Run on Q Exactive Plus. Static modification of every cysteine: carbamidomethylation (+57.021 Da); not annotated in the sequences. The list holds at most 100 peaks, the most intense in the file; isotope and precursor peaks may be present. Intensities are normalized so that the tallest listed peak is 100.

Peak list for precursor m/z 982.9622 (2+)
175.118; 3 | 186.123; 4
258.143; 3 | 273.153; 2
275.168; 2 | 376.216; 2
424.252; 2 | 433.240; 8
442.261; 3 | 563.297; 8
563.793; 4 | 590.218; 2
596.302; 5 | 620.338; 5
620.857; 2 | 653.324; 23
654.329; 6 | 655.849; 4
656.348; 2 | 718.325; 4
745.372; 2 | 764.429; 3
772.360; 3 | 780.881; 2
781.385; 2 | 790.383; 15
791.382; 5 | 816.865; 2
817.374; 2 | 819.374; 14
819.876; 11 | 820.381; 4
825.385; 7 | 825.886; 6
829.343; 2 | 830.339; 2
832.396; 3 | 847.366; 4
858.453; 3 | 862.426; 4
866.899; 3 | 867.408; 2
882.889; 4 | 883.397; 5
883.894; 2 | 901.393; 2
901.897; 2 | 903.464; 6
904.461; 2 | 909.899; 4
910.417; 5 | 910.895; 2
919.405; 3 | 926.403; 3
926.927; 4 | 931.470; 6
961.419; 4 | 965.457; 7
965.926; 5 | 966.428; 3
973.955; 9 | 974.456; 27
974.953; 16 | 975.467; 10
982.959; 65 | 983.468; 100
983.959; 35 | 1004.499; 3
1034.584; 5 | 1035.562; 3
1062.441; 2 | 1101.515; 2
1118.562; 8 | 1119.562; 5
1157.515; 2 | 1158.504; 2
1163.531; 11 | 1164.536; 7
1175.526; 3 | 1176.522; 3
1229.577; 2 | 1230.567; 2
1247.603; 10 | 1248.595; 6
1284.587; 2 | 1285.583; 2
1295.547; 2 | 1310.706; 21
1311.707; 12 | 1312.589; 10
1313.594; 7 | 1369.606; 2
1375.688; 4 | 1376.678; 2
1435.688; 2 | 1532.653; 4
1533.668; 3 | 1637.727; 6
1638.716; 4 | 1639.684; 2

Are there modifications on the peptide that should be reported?
No modifications to list.

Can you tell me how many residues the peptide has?
A total of 17 residues.

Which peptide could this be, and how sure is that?
  LSDCNKENTLHGYGTQK, 0.99

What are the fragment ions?
258.143: y2-NH3+, 275.168: y2+, 376.216: y3+, 433.240: y4+, 590.218: b5+, 596.302: y5+, 653.324: y6+, 654.329: y6+ isotope, 718.325: b6+, 745.372: y13++, 772.360: y7-H2O+, 790.383: y7+, 791.382: y7+ isotope, 816.865: y14-NH3++, 817.374: y14-NH3++ isotope, 825.385: y14++, 825.886: y14++ isotope, 829.343: b7-H2O+, 830.339: b7-NH3+, 847.366: b7+, 882.889: y15++, 883.397: y15++ isotope, 883.894: y15++ 2nd isotope, 901.393: b16-NH3++, 901.897: b16-NH3++ isotope, 903.464: y8+, 904.461: y8+ isotope, 909.899: b16++, 926.403: y16++, 961.419: b8+, 973.955: p-H2O++, 974.456: p-NH3++, 974.953: p-NH3++ isotope, 975.467: p-NH3++ 2nd isotope, 982.959: p++, 983.468: p++ isotope, 983.959: p++ 2nd isotope, 1004.499: y9+, 1062.441: b9+, 1101.515: y10-NH3+, 1118.562: y10+, 1119.562: y10+ isotope, 1157.515: b10-H2O+, 1158.504: b10-NH3+, 1175.526: b10+, 1176.522: b10+ isotope, 1229.577: y11-H2O+, 1230.567: y11-NH3+, 1247.603: y11+, 1248.595: y11+ isotope, 1284.587: a11+, 1285.583: a11+ isotope, 1295.547: b11-NH3+, 1312.589: b11+, 1313.594: b11+ isotope, 1369.606: b12+, 1375.688: y12+, 1376.678: y12+ isotope, 1532.653: b13+, 1533.668: b13+ isotope

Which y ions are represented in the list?
y2, y3, y4, y5, y6, y7, y8, y9, y10, y11, y12, y13, y14, y15 and y16.